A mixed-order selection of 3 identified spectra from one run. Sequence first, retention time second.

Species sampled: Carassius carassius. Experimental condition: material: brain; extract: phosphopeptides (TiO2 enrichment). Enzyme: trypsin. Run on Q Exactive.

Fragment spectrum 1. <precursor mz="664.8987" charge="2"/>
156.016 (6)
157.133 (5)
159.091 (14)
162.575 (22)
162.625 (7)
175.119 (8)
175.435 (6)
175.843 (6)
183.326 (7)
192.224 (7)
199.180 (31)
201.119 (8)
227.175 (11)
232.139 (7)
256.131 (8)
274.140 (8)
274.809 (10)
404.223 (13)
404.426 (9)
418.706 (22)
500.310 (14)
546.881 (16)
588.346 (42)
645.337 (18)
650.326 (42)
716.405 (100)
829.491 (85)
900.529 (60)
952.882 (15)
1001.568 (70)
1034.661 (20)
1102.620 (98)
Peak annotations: y1 175.119, a2 199.180, b2 227.175, int TTA-H2O 256.131, int TTA 274.140, y4 404.223, b5 500.310, y6 588.346, y7 716.405, y8 829.491, y9 900.529, y10 1001.568, y11 1102.620
Putative peptide: LLTTAIQALSAAR
Match confidence: 99%
Not ruled out: none
Eluted at 102.7 min

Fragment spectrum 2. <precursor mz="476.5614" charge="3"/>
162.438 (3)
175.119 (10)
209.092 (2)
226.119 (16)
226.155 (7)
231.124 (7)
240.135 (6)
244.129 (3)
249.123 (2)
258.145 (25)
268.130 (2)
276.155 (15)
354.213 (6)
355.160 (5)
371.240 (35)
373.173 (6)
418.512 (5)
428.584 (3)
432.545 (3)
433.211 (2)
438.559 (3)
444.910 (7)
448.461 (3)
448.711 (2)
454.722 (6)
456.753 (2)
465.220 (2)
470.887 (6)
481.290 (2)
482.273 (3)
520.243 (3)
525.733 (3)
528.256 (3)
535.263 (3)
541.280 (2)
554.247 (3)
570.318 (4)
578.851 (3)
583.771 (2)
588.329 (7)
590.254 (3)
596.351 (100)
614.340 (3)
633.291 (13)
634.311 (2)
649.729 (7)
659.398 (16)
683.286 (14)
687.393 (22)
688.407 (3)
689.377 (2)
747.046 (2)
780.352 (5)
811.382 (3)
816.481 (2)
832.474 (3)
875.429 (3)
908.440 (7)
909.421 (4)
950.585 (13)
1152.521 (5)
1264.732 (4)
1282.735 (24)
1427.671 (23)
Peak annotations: b2-H2O 226.119, b2 244.129, y2-H2O 258.145, y2 276.155, b3-H2O 355.160, b3 373.173, y7^2+ 454.722, precursor-NH3^3+ 470.887, b4 520.243, y8^2+ 528.256, y4 554.247, y9-H2O^2+ 583.771, int PKEYN(deam) 633.291, y5 683.286, y6 811.382, y7 908.440, b9 1152.521, precursor 1427.671
Putative peptide: DKEFPKEYN(deam)EK
Match confidence: 99%
Not ruled out: none
Eluted at 18.1 min

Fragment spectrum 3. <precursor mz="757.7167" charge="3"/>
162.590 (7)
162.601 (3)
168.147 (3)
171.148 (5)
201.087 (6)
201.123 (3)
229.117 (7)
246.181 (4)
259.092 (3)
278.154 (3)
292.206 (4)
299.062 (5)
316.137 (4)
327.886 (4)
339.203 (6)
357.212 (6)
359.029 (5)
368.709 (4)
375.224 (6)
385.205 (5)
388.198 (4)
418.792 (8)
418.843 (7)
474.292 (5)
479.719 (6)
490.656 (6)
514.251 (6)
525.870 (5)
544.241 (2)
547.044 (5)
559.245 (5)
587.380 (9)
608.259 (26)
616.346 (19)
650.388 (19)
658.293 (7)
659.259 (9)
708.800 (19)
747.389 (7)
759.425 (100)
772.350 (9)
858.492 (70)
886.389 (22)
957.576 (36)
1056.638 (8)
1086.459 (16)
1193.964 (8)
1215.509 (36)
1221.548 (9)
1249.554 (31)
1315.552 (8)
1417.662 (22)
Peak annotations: int AE 201.087, int N(deam)I-CO 201.123, int N(deam)I 229.117, y2 246.181, int EE 259.092, y3-H2O 357.212, y3 375.224, int VGDL 385.205, y4 474.292, b5 544.241, y5 587.380, b11^2+ 608.259, b6 659.259, y7 759.425, b7 772.350, y8 858.492, b8 886.389, y10 1056.638, b10 1086.459, b11 1215.509
Putative peptide: DGEKNN(deam)INAEEVVVGDLVEVK
Match confidence: 85%
Not ruled out: DGEKN(deam)NINAEEVVVGDLVEVK (prob. 15%)
These differ only in where the modification sits.
Eluted at 123.3 min